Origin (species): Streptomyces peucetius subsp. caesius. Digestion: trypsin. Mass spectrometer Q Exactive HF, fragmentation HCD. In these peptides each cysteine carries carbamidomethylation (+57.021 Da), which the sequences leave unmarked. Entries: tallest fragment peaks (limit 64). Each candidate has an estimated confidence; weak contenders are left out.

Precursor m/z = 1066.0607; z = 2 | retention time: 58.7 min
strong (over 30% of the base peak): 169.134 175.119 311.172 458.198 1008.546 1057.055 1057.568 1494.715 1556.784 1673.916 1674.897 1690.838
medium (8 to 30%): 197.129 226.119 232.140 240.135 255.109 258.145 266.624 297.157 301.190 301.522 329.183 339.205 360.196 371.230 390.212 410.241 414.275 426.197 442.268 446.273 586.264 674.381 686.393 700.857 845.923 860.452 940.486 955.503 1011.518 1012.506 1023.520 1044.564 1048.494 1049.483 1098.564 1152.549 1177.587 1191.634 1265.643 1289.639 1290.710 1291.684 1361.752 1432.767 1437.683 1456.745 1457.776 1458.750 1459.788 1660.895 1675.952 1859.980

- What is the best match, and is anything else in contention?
  DRADQLAAVASGLTSLTAGASR (prob. 99%)

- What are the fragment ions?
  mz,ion
175.119,y1+
240.135,internal VAS-H2O
255.109,b2-NH3+
258.145,internal VAS
329.183,internal AVAS
390.212,y4+
458.198,b4+
586.264,b5+
940.486,b9+
1008.546,y21++
1011.518,b10+
1057.055,precursor-H2O++
1098.564,b11+
1191.634,y13+
1290.710,y14+
1361.752,y15+
1432.767,y16+
1456.745,b15+
1673.916,y18+
1859.980,y20+

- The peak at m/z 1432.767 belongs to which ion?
  You are looking at y16+ at m/z 1432.767, which corresponds to the last 16 residues (AAVASGLTSLTAGASR), charge 1+.

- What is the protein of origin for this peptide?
  Roadblock/LC7 domain-containing protein (OGH68_26220, A0ABY6IIF8), residues 44 to 65; it is shared, with other genes numbering 1.

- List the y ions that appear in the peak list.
  y1, y4, y13, y14, y15, y16, y18, y20 and y21.